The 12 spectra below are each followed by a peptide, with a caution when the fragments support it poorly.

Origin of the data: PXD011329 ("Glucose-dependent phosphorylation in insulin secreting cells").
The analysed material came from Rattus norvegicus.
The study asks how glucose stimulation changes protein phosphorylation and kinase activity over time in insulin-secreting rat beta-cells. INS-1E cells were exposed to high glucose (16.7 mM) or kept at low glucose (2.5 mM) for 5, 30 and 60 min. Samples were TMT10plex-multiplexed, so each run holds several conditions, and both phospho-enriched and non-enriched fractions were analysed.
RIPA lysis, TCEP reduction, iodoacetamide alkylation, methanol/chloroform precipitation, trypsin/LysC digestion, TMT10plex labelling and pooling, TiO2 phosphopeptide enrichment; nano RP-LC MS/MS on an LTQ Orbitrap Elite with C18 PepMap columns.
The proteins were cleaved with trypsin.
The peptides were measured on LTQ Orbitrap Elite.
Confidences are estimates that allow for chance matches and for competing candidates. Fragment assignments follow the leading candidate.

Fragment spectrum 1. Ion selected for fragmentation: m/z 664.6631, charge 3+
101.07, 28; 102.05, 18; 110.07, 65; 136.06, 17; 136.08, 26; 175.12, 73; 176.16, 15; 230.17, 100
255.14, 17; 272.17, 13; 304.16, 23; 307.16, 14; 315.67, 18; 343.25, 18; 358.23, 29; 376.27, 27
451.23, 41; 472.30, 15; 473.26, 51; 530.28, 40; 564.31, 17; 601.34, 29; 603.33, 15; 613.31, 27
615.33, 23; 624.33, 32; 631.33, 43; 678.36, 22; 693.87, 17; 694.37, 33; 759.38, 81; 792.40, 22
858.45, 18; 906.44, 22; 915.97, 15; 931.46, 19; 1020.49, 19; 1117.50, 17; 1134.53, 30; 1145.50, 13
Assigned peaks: y1 +R = 175.12 | y2 +E = 304.16 | y3 +F = 451.23 | y4 +I = 564.31 | y5 +N = 678.36 | y6 +N = 792.40 | y7 +N = 906.44 | y8 +N = 1020.49 | y9 +N = 1134.53 | b1 +[TMT6plex]-Q = 358.23 | b2 +N[Deamidated] = 473.26 | b3 +G = 530.28 | b4 +T = 631.33 | b5 +Q = 759.38 | b6 +V = 858.45 | y9-17 = 1117.50 | b4-18 = 613.31 | a4 = 603.33 | immonium Q = 101.07 | immonium E = 102.05 | whole tag = 230.17
Best candidate: [TMT6plex]-QN[Deamidated]GTQVNNNNNIFER
Match probability: 0.99
Mass error: +0.8 ppm; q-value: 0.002; From protein: Neurabin-1 (Ppp1r9a, O35867)

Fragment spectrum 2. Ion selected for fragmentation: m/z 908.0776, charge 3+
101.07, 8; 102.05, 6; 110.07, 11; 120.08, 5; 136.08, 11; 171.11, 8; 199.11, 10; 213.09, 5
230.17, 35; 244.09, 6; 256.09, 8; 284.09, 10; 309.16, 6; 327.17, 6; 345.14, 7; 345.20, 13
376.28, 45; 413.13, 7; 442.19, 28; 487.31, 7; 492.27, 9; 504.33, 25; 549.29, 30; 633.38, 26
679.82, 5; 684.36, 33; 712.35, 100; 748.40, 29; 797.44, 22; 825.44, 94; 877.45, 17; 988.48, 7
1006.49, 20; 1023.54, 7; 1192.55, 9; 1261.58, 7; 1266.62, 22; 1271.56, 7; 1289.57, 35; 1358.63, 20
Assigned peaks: y1 +K[TMT6plex] = 376.28 | y2 +Q = 504.33 | y3 +E = 633.38 | y4 +D = 748.40 | y5 +E = 877.45 | y6 +E = 1006.49 | y8 +GE = 1192.55 | b1 +[TMT6plex]-N[Deamidated] = 345.20 | b2 +F = 492.27 | b3 +G = 549.29 | b4 +Y = 712.35 | b5 +L = 825.44 | b7 +PT = 1023.54 | b9 +QD = 1266.62 | y2-17 = 487.31 | y6-18 = 988.48 | y9-98 = 1261.58 | y10-98 = 1358.63 | y10-98(2+) = 679.82 | a4 = 684.36 | a5 = 797.44 | internal-PT-28 = 171.11 | internal-PT = 199.11 | internal-DP = 213.09 | internal-QD = 244.09 | internal-PTQ-18 = 309.16 | internal-PTQ = 327.17 | internal-TQD = 345.14 | internal-PTQD = 442.19 | immonium Q = 101.07 | immonium E = 102.05 | immonium F = 120.08 | immonium Y = 136.08 | whole tag = 230.17
Best candidate: [TMT6plex]-N[Deamidated]FGYLPTQDPS[Phospho]GEEEDEQK[TMT6plex]
Match probability: 0.90
Mass error: +0.3 ppm; From protein: RCG55748 (Ucn3, A0A9K3Y7D4)

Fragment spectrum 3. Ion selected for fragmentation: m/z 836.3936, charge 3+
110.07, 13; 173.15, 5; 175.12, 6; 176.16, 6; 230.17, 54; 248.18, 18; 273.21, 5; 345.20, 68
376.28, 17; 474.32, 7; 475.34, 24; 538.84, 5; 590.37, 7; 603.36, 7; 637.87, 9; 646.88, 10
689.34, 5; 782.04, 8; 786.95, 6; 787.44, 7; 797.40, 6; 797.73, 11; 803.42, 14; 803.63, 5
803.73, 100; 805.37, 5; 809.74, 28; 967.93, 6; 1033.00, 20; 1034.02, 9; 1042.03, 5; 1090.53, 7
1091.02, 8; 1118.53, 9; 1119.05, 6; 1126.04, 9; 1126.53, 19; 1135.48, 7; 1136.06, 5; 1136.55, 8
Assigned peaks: y1 +K[TMT6plex] = 376.28 | y2 +V = 475.34 | y3 +D = 590.37 | y4(2+) +K[TMT6plex] = 474.32 | y5(2+) +E = 538.84 | y6(2+) +E = 603.36 | y7(2+) +S = 646.88 | b1 +[TMT6plex]-N[Deamidated] = 345.20 | y7-18(2+) = 637.87 | y10-18(2+) = 803.42 | y14-98(2+) = 1033.00 | b13-98(2+) = 967.93 | precursor-98(3+) = 803.73 | whole tag = 230.17
Best candidate: [TMT6plex]-N[Deamidated]S[Phospho]QEDSEDSEEK[TMT6plex]DVK[TMT6plex]
Match probability: 0.90
Mass error: +0.8 ppm

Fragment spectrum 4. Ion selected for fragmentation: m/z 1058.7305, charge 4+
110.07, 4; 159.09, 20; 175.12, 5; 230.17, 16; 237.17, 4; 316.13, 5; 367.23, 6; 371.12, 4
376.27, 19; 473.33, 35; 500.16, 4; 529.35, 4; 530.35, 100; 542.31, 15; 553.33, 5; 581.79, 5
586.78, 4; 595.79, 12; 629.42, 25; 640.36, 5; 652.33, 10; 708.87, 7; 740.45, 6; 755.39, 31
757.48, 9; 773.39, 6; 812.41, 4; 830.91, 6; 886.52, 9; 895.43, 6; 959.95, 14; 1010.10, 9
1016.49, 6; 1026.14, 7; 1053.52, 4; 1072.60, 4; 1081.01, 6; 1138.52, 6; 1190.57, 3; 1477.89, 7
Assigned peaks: y1 +K[TMT6plex] = 376.27 | y2 +P = 473.33 | y2(2+) = 237.17 | y3 +G = 530.35 | y4 +V = 629.42 | y5 +Q = 757.48 | y6 +E = 886.52 | y7 +W = 1072.60 | b1 +[TMT6plex]-H = 367.23 | b3 +SV = 553.33 | b4 +S = 640.36 | b5 +N[Deamidated] = 755.39 | b6 +G = 812.41 | b9 +PGS = 1053.52 | b10 +H = 1190.57 | b10(2+) = 595.79 | b11(2+) +L = 652.33 | b12(2+) +I = 708.87 | b13(2+) +E = 773.39 | b14(2+) +D = 830.91 | b15(2+) +E = 895.43 | b16(2+) +E = 959.95 | b17(2+) +L = 1016.49 | b18(2+) +E = 1081.01 | b19(2+) +D = 1138.52 | y5-17 = 740.45 | b10-18(2+) = 586.78 | internal-EW = 316.13 | immonium H = 110.07 | immonium W = 159.09 | whole tag = 230.17
Best candidate: [TMT6plex]-HSVSN[Deamidated]GPGSHLIEDEELEDT[Phospho]GEGSEDEWEQVGPK[TMT6plex]
Match probability: 0.90
Mass error: +3.1 ppm; From protein: Ubiquitin carboxyl-terminal hydrolase 10 (Usp10, Q3KR59)

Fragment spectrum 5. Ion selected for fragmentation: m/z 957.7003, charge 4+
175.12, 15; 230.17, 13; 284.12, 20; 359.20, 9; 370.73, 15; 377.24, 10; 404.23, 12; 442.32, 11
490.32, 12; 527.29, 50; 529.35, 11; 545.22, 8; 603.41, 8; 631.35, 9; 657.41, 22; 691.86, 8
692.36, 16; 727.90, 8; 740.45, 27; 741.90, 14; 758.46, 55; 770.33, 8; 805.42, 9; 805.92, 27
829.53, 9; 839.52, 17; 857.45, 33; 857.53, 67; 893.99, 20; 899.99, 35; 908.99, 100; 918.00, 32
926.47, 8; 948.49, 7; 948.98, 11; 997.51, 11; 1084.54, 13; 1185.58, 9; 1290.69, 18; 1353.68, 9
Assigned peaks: y1 +R = 175.12 | y3 +TQ = 404.23 | y5 +NL = 631.35 | y7 +PE = 857.45 | b2 +[TMT6plex]-VL = 442.32 | b3 +S = 529.35 | b4 +Q = 657.41 | b5 +T = 758.46 | b6 +V = 857.53 | y8-98 = 926.47 | y9-98 = 997.51 | y10-98 = 1084.54 | y11-98 = 1185.58 | y13-98 = 1353.68 | b5-18 = 740.45 | b6-18 = 839.52 | a6 = 829.53 | internal-PAD = 284.12 | internal-PSSGTN[Deamidated] = 545.22 | whole tag = 230.17
Best candidate: [TMT6plex]-VLSQTVPSSGTN[Deamidated]GVSMPADC[Carbamidomethyl]TGPATSAS[Phospho]PENLTQR
Match probability: 0.55
Competing matches: [TMT6plex]-VLSQTVPSSGTNGVSMPADC[Carbamidomethyl]TGPATSAS[Phospho]PENLTQR via the M+1 peak (prob. 0.30)

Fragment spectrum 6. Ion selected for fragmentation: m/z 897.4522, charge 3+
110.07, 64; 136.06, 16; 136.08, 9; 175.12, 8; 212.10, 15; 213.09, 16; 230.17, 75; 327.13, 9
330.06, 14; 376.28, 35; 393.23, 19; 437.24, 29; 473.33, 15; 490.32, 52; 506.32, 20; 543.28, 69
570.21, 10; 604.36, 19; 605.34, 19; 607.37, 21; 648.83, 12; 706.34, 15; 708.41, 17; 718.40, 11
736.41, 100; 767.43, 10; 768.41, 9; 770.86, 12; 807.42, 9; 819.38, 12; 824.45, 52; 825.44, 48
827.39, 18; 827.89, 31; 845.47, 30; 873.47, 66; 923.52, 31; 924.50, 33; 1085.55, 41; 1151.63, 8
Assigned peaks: y1 +K[TMT6plex] = 376.28 | y2 +N = 490.32 | y3 +N = 604.36 | y4 +Y = 767.43 | y5 +G = 824.45 | y6 +V = 923.52 | b1 +[TMT6plex]-Y = 393.23 | b2 +L = 506.32 | b3 +T = 607.37 | b4 +E = 736.41 | b5 +H = 873.47 | b5(2+) = 437.24 | b7 +PD = 1085.55 | b7(2+) = 543.28 | b9(2+) +PN = 648.83 | b10(2+) +N[Deamidated] = 706.34 | b11(2+) +E = 770.86 | b12(2+) +N = 827.89 | y5-17 = 807.42 | b4-18 = 718.40 | b12-17(2+) = 819.38 | a4 = 708.41 | a5 = 845.47 | internal-PN = 212.10 | internal-PD = 213.09 | internal-DPN = 327.13 | internal-PNN[Deamidated]EN = 570.21 | immonium H = 110.07 | immonium Y = 136.08 | whole tag = 230.17
Best candidate: [TMT6plex]-YLTEHPDPNN[Deamidated]ENIVGYNNK[TMT6plex]
Match probability: 0.85
Competing matches: [TMT6plex]-YLTEHPDPNNEN[Deamidated]IVGYNNK[TMT6plex] (prob. 0.10)
Mass error: -1.6 ppm; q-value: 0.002; From protein: Pre-mRNA-processing-splicing factor 8 (Prpf8, G3V6H2)

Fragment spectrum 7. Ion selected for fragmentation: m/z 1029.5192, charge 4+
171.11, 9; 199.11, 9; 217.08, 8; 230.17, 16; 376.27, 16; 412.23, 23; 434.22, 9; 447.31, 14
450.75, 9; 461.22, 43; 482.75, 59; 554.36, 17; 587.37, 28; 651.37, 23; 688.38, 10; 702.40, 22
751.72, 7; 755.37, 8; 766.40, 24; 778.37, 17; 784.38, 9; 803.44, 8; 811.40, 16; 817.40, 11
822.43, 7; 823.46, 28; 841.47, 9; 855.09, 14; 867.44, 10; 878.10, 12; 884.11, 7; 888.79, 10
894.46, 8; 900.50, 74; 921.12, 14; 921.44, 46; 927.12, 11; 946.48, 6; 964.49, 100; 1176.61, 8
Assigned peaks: y1 +K[TMT6plex] = 376.27 | y2 +A = 447.31 | y4 +GM[Oxidation] = 651.37 | y5 +N[Deamidated] = 766.40 | y6 +T = 867.44 | y6(2+) = 434.22 | y7 +P = 964.49 | y7(2+) = 482.75 | b6 = 921.44 | b6(2+) = 461.22 | b8(2+) +PK[TMT6plex] = 688.38 | b17(3+) = 755.37 | b18(3+) +S = 784.38 | b19(3+) +V = 817.40 | b20(3+) +L = 855.09 | b21(3+) +S = 884.11 | b22(3+) +E = 927.12 | y4-64 = 587.37 | y5-64 = 702.40 | y6-64 = 803.44 | y7-64 = 900.50 | y7-18 = 946.48 | y7-64(2+) = 450.75 | b3-98 = 554.36 | b6-98 = 823.46 | b6-98(2+) = 412.23 | b19-98(2+) = 1176.61 | internal-PT-28 = 171.11 | internal-PT = 199.11 | internal-SE = 217.08 | whole tag = 230.17
Best candidate: [TMT6plex]-RVS[Phospho]GPDPK[TMT6plex]PGSNC[Carbamidomethyl]SSAQSVLSEVSSVPTN[Deamidated]GM[Oxidation]AK[TMT6plex]
Match probability: 0.90
Mass error: +3.8 ppm; From protein: Ubiquitin-like modifier-activating enzyme 1 (Uba1, Q5U300)

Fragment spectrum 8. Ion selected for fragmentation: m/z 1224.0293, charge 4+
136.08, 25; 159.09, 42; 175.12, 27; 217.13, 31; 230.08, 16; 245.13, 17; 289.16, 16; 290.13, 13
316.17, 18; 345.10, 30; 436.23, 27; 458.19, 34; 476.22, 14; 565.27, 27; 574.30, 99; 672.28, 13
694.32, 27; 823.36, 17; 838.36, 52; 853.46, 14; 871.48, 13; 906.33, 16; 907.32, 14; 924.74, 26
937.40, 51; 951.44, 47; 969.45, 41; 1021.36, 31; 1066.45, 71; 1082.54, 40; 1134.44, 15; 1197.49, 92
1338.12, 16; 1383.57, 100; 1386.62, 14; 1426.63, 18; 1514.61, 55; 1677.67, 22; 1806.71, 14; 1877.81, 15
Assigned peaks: y1 +R = 175.12 | y2 +N = 289.16 | y3 +F = 436.23 | y4 +E = 565.27 | y5 +E = 694.32 | y6 +E = 823.36 | y7 +N = 937.40 | y8 +E = 1066.45 | y9 +M = 1197.49 | y10 +W = 1383.57 | y11 +M = 1514.61 | y12 +Y = 1677.67 | y13 +E = 1806.71 | b4 = 672.28 | b7 +PSI = 969.45 | b8 +I = 1082.54 | b11 +NDD = 1426.63 | b23(2+) = 1386.62 | b23(3+) = 924.74 | b4-98 = 574.30 | b6-18 = 838.36 | b7-98 = 871.48 | b7-18 = 951.44 | internal-PF-28 = 217.13 | internal-ND = 230.08 | internal-PF = 245.13 | internal-PFA = 316.17 | internal-NDD = 345.10 | internal-INDD = 458.19 | immonium Y = 136.08 | immonium W = 159.09
Best candidate: [TMT6plex]-SSTS[Phospho]PSIINDDVIIN[Deamidated]GHSHEEDNPFAEYMWMENEEEFNR
Match probability: 0.60
Competing matches: [TMT6plex]-SSTS[Phospho]PSIINDDVIINGHSHEEDN[Deamidated]PFAEYMWMENEEEFNR (prob. 0.10); [TMT6plex]-SSTS[Phospho]PSIINDDVIINGHSHEEDNPFAEYMWMENEEEFNR via the M+1 peak (prob. 0.10); [TMT6plex]-SS[Phospho]TSPSIINDDVIINGHSHEEDNPFAEYMWMENEEEFNR via the M+1 peak (prob. 0.05); none of these (prob. 0.15)

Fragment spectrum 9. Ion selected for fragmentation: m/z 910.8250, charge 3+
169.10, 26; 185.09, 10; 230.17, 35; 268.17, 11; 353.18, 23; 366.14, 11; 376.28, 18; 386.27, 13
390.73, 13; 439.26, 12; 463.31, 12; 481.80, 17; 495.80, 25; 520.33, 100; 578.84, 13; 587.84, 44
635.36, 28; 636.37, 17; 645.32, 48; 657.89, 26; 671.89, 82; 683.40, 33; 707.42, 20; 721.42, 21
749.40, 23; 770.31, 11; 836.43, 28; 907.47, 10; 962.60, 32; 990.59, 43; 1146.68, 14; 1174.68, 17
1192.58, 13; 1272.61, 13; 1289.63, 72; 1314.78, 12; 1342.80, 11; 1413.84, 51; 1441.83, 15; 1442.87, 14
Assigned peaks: y1 +K[TMT6plex] = 376.28 | y2 +S = 463.31 | y3 +G = 520.33 | y4 +N[Deamidated] = 635.36 | y5 +N = 749.40 | y6 +S = 836.43 | y7 +A = 907.47 | y11 = 1192.58 | y12 +P = 1289.63 | y12(2+) = 645.32 | b1 +[TMT6plex]-R = 386.27 | b4 +PAE = 683.40 | b5(2+) +P = 390.73 | b6(2+) +P = 439.26 | b7 +L = 990.59 | b7(2+) = 495.80 | b9 +PS = 1174.68 | b9(2+) = 587.84 | b10(2+) +P = 636.37 | b11(2+) +A = 671.89 | b12 +V = 1441.83 | b12(2+) = 721.42 | y12-17 = 1272.61 | b9-18(2+) = 578.84 | a7 = 962.60 | a9 = 1146.68 | a12 = 1413.84 | internal-PA = 169.10 | internal-PS = 185.09 | internal-PAV = 268.17 | internal-PSPA = 353.18 | whole tag = 230.17
Best candidate: [TMT6plex]-RPAEPPLPSPAVPGGGNASNN[Deamidated]GSK[TMT6plex]
Match probability: 0.99
Mass error: +1.1 ppm; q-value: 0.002

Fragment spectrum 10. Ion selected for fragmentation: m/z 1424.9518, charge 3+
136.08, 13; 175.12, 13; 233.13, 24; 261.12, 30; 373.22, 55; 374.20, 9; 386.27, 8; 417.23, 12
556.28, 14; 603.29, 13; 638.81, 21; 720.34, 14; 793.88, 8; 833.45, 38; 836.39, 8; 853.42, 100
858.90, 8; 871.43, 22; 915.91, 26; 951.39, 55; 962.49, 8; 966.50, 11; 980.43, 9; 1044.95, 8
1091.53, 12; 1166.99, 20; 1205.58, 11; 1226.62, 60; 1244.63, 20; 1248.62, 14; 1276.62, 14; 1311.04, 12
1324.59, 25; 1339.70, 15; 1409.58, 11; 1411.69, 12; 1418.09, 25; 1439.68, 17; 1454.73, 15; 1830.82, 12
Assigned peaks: y1 +R = 175.12 | y3 +PT = 373.22 | y8 = 951.39 | y11 +PYI = 1324.59 | b1 +[TMT6plex]-R = 386.27 | b5 = 833.45 | b5(2+) = 417.23 | b6 +E = 962.49 | b7 +E = 1091.53 | b8 +N = 1205.58 | b8(2+) = 603.29 | b9 +A = 1276.62 | b9(2+) = 638.81 | b10 +Y = 1439.68 | b10(2+) = 720.34 | b11(2+) +F = 793.88 | b13 +ED = 1830.82 | b13(2+) = 915.91 | b14(2+) +E = 980.43 | b15(2+) +E = 1044.95 | b17(2+) +ED = 1166.99 | b20(2+) +SSN = 1311.04 | b22(2+) +VD = 1418.09 | y5-98 = 556.28 | y8-98 = 853.42 | y9-98 = 966.50 | y11-98 = 1226.62 | y12-98 = 1339.70 | y13-98 = 1454.73 | b22-17(2+) = 1409.58 | a9 = 1248.62 | a10 = 1411.69 | internal-PY-28 = 233.13 | internal-PY = 261.12 | immonium Y = 136.08
Best candidate: [TMT6plex]-RANFDEENAYFEDEEEDSSNVDLPYIPAENS[Phospho]PTR via the M+1 peak
Match probability: 0.99
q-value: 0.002; From protein: ATP-dependent RNA helicase DDX42 (Ddx42, A0A8I5ZLP6)

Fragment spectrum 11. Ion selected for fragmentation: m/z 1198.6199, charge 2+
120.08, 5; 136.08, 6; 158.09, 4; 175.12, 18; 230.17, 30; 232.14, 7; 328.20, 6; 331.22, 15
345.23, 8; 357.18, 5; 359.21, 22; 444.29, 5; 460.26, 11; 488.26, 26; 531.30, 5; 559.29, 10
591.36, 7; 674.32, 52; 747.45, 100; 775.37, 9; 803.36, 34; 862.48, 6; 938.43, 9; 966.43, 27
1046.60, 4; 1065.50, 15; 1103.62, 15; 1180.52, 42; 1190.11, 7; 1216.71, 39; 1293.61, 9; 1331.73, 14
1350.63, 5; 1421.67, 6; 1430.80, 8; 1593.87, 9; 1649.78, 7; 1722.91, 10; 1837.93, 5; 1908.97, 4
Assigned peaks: y1 +R = 175.12 | y2 +G = 232.14 | y3 +L = 345.23 | y4 +V = 444.29 | y5 +F = 591.36 | y7 +GV = 747.45 | y8 +N[Deamidated] = 862.48 | y10 +AL = 1046.60 | y11 +G = 1103.62 | y12 +I = 1216.71 | y13 +D = 1331.73 | y14 +V = 1430.80 | y15 +Y = 1593.87 | y16 +E = 1722.91 | y17 +D = 1837.93 | y18 +A = 1908.97 | b1 +[TMT6plex]-E = 359.21 | b2 +E = 488.26 | b3 +A = 559.29 | b4 +D = 674.32 | b5 +E = 803.36 | b6 +Y = 966.43 | b7 +V = 1065.50 | b8 +D = 1180.52 | b9 +I = 1293.61 | b10 +G = 1350.63 | b11 +A = 1421.67 | b13 +LN[Deamidated] = 1649.78 | y1-17 = 158.09 | y3-17 = 328.20 | a1 = 331.22 | a2 = 460.26 | a3 = 531.30 | a5 = 775.37 | a6 = 938.43 | precursor-17(2+) = 1190.11 | internal-DIGA = 357.18 | immonium F = 120.08 | immonium Y = 136.08 | whole tag = 230.17
Best candidate: [TMT6plex]-EEADEYVDIGALN[Deamidated]GVFVLGR
Match probability: 0.99
Mass error: +5.9 ppm; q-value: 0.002; From protein: ATP-citrate synthase (Acly, P16638)

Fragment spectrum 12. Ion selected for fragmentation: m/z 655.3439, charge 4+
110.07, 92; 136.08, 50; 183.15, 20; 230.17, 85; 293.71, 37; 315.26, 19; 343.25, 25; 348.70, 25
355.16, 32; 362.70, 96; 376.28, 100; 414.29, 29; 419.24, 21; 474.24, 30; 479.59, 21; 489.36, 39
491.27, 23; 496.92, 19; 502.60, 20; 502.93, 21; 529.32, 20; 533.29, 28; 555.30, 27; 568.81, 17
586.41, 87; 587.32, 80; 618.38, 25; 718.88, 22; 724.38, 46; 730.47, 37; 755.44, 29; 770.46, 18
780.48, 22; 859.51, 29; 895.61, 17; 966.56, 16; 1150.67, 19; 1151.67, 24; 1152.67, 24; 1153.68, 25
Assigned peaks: y1 +K[TMT6plex] = 376.28 | y2 +I = 489.36 | y3 +P = 586.41 | y3(2+) = 293.71 | y5 +GS = 730.47 | y6 +E = 859.51 | y8(2+) +NY = 568.81 | b2 +[TMT6plex]-DE = 474.24 | b3 +L = 587.32 | b4 +H = 724.38 | b4(2+) = 362.70 | b5(2+) +I = 419.24 | immonium H = 110.07 | immonium Y = 136.08 | whole tag = 230.17
Best candidate: [TMT6plex]-DELHIIEAEAMNYEGSPIK[TMT6plex] via the M+1 peak
Match probability: 0.85
Competing matches: [TMT6plex]-DELHIIEAEAMN[Deamidated]YEGSPIK[TMT6plex] (prob. 0.10)
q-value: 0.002; From protein: Nucleophosmin (Npm1, D3ZXI2)